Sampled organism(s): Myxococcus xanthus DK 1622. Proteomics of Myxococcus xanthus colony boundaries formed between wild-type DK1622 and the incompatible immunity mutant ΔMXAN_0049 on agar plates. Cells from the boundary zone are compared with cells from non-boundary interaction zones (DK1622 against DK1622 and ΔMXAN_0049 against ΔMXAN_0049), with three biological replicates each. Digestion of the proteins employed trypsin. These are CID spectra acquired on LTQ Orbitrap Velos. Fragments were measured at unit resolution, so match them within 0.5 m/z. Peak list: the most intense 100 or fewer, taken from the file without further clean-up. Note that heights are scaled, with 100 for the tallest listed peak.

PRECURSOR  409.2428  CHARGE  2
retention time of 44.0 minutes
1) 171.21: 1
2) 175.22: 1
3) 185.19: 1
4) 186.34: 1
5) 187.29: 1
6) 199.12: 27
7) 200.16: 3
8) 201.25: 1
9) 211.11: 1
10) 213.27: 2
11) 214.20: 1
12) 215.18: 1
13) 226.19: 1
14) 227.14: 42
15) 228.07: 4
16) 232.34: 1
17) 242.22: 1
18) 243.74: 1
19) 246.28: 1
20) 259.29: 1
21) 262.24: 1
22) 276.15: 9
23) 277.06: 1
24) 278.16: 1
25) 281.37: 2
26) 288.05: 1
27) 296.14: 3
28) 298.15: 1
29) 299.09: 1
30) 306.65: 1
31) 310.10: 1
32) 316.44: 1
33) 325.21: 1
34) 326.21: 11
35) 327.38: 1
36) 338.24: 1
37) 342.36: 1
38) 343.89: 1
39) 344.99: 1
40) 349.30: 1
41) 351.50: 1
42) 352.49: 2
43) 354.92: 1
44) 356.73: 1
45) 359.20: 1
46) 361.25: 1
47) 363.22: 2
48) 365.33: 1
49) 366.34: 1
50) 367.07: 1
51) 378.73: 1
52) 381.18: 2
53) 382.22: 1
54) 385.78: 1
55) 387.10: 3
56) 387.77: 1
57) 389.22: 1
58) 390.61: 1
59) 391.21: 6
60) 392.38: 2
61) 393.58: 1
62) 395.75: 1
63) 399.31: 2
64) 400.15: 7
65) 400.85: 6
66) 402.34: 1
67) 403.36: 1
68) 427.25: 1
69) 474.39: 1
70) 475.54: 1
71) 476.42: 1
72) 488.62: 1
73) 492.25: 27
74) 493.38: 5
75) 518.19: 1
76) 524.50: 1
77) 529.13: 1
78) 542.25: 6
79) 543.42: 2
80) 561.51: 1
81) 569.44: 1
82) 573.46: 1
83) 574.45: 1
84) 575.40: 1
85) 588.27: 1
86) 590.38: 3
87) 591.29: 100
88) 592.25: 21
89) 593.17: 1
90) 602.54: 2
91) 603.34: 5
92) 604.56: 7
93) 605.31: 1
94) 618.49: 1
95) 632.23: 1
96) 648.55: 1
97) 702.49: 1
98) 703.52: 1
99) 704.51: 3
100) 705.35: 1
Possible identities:
1) LLVTDTR | 99%
Formula: C35H64N10O12
Calculated monoisotopic mass: 816.4705 Da
Share of listed intensity explained: 73%
Bonds covered: 5 of 6
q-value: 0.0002
Organism: Myxococcus xanthus
What each peak is: 276.15 (y2), 391.21 (y3), 492.25 (y4), 591.29 (y5), 296.14 (y5²⁺), 704.51 (y6), 227.14 (b2), 326.21 (b3), 542.25 (b5), 199.12 (a2), 399.31 (a4), 493.38 (y4 13C), 543.42 (b5 13C), 592.25 (y5 13C), 705.35 (y6 13C)